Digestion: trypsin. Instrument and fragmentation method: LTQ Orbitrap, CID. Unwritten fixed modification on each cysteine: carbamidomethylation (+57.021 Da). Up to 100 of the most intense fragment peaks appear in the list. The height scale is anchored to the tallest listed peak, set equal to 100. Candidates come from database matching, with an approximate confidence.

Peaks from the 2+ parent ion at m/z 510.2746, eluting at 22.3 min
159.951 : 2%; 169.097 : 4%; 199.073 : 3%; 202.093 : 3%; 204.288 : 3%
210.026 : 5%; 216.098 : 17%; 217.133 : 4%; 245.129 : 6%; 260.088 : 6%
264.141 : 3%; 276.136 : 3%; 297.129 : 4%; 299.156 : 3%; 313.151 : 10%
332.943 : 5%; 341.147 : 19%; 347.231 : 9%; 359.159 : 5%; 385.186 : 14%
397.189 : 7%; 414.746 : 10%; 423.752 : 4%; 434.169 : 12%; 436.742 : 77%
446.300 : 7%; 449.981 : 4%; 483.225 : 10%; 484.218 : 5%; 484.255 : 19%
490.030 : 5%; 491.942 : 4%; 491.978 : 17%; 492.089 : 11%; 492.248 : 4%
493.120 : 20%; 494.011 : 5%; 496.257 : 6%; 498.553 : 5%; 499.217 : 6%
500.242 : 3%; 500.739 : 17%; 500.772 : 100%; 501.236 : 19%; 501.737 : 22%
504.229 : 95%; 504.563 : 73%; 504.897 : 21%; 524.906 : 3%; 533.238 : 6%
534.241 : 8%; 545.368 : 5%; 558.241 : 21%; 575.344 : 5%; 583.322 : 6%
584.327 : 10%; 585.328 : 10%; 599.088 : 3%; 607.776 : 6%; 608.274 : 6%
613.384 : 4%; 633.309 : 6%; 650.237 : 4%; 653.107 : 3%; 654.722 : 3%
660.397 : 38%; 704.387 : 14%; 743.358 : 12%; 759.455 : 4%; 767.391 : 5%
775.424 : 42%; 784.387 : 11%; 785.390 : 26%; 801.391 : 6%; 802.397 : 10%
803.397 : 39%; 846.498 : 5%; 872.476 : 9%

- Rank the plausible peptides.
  {"FPAEEVVTK": "99%"}

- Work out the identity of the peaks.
  436.742 (y8 2+), 775.424 (y7), 704.387 (y6), 347.231 (y3), 872.476 (y8), 446.300 (y4), 245.129 (b2), 575.344 (y5), 217.133 (a2)

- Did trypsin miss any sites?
  Zero missed sites.

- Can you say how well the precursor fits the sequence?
  +1.1 ppm, based on a calculated m/z of 510.2740.

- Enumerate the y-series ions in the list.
  y3, y4, y5, y6, y7 and y8.

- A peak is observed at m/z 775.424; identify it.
  m/z 775.424 is labelled y7, which refers to the last 7 residues (AEEVVTK), charge 1+.